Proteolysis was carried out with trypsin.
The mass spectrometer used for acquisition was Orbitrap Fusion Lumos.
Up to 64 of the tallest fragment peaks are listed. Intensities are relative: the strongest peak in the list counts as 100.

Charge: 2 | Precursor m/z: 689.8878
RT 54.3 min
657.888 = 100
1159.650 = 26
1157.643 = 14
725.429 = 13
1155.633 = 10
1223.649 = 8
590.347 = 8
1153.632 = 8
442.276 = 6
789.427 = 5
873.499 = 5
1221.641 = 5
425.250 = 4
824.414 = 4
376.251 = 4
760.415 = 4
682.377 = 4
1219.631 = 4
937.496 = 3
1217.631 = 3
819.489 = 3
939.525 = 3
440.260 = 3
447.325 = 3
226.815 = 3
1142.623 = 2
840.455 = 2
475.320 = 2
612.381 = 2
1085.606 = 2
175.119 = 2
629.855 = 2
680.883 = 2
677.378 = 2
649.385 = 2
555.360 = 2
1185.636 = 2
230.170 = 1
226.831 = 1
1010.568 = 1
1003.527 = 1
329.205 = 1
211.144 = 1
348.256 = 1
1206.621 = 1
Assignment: [TMTpro]-AVDSM[Oxidation]IPIGR
Match confidence: 99%
Modified residues: a TMTpro tag on the N-terminus and oxidation on M5
Formula: C53[13C]7H104N14[15N]2O18S
Error: -0.0 ppm
Intensity explained: 63%
Backbone bonds with an ion: 7 of 9
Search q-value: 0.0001
Neutral mass: 1377.761 Da
Fragment matches:
175.119  y(1)
348.256  a(1)
376.251  b(1)
425.250  y(4)-NH3
442.276  y(4)
447.325  a(2)
475.320  b(2)
555.360  y(5)
590.347  b(3)
649.385  a(4)
657.888  precursor-CH4SO²⁺
677.378  b(4)
680.883  precursor-H2O²⁺
725.429  y(7)-CH4SO
760.415  b(5)-CH4SO
789.427  y(7)
824.414  b(5)
840.455  y(8)-CH4SO
873.499  b(6)-CH4SO
937.496  b(6)
939.525  y(9)-CH4SO
1003.527  y(9)